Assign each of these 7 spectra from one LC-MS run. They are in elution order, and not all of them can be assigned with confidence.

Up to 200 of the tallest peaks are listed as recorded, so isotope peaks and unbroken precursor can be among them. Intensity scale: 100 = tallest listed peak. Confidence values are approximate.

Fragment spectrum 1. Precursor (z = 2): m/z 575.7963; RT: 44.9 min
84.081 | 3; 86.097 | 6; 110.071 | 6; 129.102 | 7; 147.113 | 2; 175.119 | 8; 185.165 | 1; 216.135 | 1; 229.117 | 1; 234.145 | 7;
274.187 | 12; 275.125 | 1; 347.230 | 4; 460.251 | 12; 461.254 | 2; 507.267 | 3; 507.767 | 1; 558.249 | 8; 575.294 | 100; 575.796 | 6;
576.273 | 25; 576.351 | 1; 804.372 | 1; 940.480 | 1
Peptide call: HHDDSLVLSK
Confidence: 95%
Other contenders: none found
Mods: none | Theoretical neutral mass: 1149.5778 Da | Bond coverage: 5 of 9
Ion assignments:
Imm-K-NH3 84.08
Imm-L/I 86.10
Imm-H 110.07
y1-H2O 129.10
y1 147.11
y2-H2O 216.14
y2 234.15
b2 275.13
y3 347.23
y9^2+ 507.27
y9^2+ 13C 507.77
precursor^2+ 575.80

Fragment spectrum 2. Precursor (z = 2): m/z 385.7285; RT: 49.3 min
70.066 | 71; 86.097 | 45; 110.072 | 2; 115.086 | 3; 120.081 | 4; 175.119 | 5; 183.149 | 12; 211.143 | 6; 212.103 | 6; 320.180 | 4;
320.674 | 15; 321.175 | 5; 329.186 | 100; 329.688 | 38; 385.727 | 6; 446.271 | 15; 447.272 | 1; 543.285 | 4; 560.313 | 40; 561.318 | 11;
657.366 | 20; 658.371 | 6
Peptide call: LPNGTIR
Confidence: 80%
Other contenders: anything else (prob. 20%)
Ion assignments:
Imm-P 70.07
Imm-L/I 86.10
y1 175.12
a2 183.15
b2 211.14
int. PN 212.10
y6-H2O^2+ 320.18
y6-NH3^2+ 320.67
y6-NH3^2+ 13C 321.18
y6^2+ 329.19
y6^2+ 13C 329.69
precursor^2+ 385.73
y4 446.27
y4 13C 447.27
y5-NH3 543.29
y5 560.31
y5 13C 561.32
y6 657.37
y6 13C 658.37

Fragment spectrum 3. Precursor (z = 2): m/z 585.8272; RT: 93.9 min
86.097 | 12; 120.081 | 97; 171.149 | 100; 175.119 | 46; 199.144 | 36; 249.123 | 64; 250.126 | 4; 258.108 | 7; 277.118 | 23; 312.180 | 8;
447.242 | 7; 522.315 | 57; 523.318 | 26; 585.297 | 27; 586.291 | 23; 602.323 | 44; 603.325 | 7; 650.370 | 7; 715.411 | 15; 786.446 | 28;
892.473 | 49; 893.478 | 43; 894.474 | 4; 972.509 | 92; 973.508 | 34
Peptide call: VVGEAIGQIER
Confidence: 95%
Other contenders: none found
Mods: none | Theoretical neutral mass: 1169.6404 Da | Bond coverage: 5 of 10
Ion assignments:
Imm-L/I 86.10
a2 171.15
y1 175.12
b2 199.14
int. GEA 258.11
y5 602.32
y5 13C 603.33
y6 715.41
y7 786.45
y9 972.51
y9 13C 973.51

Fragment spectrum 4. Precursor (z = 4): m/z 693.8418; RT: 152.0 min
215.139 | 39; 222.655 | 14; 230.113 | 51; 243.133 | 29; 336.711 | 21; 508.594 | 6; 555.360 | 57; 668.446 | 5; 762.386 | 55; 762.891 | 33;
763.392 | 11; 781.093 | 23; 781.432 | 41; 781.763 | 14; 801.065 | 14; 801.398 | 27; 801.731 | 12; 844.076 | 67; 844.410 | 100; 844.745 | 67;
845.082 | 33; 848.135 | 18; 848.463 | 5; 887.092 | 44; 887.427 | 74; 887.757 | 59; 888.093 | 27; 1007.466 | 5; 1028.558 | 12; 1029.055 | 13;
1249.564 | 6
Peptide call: IEESFQRPFDPTHQAMADLDLRR
Confidence: 90%
Other contenders: none found
Mods: none | Theoretical neutral mass: 2771.3449 Da | Bond coverage: 6 of 22
Ion assignments:
a2 215.14
y3^2+ 222.66
b2 243.13
y5^2+ 336.71
y13^3+ 508.59
y13^2+ 762.39
y13^2+ 13C 762.89
y13^2+ 13C2 763.39
y20^3+ 801.07
y20^3+ 13C 801.40
y20^3+ 13C2 801.73
y21^3+ 844.08
y21^3+ 13C 844.41
y21^3+ 13C2 844.75
y21^3+ 13C3 845.08
y22^3+ 887.09
y22^3+ 13C 887.43
y22^3+ 13C2 887.76
y22^3+ 13C3 888.09
b10 1249.56

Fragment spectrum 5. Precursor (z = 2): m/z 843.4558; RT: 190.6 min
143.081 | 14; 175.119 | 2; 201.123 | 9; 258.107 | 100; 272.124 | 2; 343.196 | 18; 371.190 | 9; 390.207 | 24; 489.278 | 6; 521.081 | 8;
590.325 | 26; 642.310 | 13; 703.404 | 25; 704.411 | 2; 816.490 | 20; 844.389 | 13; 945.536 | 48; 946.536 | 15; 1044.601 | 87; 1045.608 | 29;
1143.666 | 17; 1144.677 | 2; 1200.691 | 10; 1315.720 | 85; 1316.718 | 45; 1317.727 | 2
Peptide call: EAGIDRPSQVTMLLR
Confidence: 80%
Other contenders: anything else (prob. 20%)
Ion assignments:
y1 175.12
int. VT 201.12
b3 258.11
a4 343.20
b4 371.19
b6 642.31
y9 1044.60
y9 13C 1045.61
y10 1200.69
y11 1315.72
y11 13C 1316.72
y11 13C2 1317.73

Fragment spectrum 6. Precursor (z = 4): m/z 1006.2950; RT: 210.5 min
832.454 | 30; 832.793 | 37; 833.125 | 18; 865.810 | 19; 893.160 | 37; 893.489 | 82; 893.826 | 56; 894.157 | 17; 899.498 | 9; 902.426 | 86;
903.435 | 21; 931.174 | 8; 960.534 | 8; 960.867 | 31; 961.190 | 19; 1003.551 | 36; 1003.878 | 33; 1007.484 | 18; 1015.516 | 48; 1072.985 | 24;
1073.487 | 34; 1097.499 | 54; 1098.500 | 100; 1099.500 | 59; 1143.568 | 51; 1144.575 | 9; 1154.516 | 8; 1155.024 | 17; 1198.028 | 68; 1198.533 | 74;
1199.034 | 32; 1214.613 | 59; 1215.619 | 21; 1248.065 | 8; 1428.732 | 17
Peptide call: ATLLVLHGPNLNLLGTREPGHYGAVTLAQINQDLEQR
Confidence: 60%
Other contenders: anything else (prob. 40%)
Ion assignments:
b24^3+ 832.45
b24^3+ 13C 832.79
b24^3+ 13C2 833.13
y7 902.43
y7 13C 903.44
b28^3+ 960.53
y8 1015.52
y9 1143.57
y9 13C 1144.58
y10 1214.61
y10 13C 1215.62
y12 1428.73

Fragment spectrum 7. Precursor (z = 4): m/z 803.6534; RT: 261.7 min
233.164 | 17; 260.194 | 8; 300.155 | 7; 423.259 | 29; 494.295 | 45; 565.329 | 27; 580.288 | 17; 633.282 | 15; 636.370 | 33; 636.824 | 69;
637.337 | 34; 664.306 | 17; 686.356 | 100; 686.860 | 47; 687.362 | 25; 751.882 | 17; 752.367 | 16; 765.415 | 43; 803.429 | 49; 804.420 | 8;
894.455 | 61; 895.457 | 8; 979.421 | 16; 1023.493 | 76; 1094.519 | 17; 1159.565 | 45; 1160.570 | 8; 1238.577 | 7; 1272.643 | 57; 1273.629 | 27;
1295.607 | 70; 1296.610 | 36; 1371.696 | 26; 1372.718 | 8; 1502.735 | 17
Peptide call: unknown

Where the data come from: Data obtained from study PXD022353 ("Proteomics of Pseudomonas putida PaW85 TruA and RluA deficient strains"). The sample was taken from Pseudomonas putida KT2440. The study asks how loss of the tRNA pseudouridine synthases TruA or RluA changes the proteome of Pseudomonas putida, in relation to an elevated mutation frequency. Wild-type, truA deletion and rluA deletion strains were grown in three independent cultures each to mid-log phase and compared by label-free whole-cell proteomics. The sample: strain: PaW85 (KT2440 isogenic); material: whole cells; genotype: wild type; medium: M9 glucose + casamino acids; time: mid-log phase. The proteins underwent trypsin digestion. Instrument for these spectra: LTQ Orbitrap XL.